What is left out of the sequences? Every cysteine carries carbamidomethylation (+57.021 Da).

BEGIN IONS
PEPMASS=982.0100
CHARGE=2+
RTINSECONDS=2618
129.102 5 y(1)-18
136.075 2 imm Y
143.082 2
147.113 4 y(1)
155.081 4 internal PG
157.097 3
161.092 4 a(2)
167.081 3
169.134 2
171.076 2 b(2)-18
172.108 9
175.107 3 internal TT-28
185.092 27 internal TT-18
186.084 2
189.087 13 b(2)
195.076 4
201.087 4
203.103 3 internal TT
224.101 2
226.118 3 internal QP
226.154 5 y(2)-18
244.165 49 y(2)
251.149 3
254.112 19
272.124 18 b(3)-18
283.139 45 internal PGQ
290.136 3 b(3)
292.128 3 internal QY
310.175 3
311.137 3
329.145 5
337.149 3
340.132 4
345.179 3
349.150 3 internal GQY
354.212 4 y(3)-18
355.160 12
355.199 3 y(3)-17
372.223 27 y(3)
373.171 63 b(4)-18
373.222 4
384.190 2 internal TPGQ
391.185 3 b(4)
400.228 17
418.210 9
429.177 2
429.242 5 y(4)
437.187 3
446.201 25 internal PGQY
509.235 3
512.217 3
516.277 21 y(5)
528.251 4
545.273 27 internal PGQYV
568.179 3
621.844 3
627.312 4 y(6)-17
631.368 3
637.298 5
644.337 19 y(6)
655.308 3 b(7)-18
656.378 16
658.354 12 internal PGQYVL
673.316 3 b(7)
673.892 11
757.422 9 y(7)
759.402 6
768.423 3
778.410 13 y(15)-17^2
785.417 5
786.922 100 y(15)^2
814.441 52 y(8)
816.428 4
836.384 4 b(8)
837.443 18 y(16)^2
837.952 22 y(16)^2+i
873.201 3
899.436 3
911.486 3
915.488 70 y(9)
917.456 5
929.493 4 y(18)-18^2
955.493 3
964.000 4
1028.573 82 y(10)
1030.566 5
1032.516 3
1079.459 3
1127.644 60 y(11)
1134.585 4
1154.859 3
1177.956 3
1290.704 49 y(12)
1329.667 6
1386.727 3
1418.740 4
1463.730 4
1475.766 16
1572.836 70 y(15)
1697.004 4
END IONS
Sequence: STTTPGQYVLTGLQSGQPK (99%)
PTMs: none; Molecular formula: C85H139N23O30; Theoretical neutral mass: 1962.0058 Da; Intensity explained: 78%; Taxon: Homo sapiens

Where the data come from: Source species: Homo sapiens. The data were collected using HCD fragmentation.